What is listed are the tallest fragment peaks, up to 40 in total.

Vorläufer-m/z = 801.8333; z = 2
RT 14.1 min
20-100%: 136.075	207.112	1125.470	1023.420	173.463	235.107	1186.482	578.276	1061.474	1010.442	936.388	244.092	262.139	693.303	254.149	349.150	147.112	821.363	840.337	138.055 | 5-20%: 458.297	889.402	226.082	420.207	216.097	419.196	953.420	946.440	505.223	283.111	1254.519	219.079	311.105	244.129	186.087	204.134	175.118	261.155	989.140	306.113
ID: YANEN(+0.98)GLM(+15.99)DGTSADK
Conf.: 0.99
Also possible: none
Mods: deamidation on N5 and oxidation on M8
Chemical formula: C64H99N17O29S
Theoretical neutral mass: 1601.6515 Da
Mass error: +0.3 ppm
Bond coverage: 11 of 14
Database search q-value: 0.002
Peak annotations: y1+ = 147.112, y2+ = 262.139, y4+ = 420.207, y6+ = 578.276, y7+ = 693.303, y8+ = 840.337, y9+ = 953.420, y10+ = 1010.442, y11+ = 1125.470, y12+ = 1254.519, b2+ = 235.107, b3+ = 349.150, y2-H2O+ = 244.129, y9-NH3+ = 936.388, y10-CH4SO+ = 946.440, y11-CH4SO+ = 1061.474, a2+ = 207.112, internal AN = 186.087, internal NE-CO = 216.097, internal NE-H2O = 226.082, internal NE = 244.092, Y immonium = 136.075

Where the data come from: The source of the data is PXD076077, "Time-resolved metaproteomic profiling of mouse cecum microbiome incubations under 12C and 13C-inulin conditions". The protease used was trypsin. Acquisition: HCD on Orbitrap Fusion.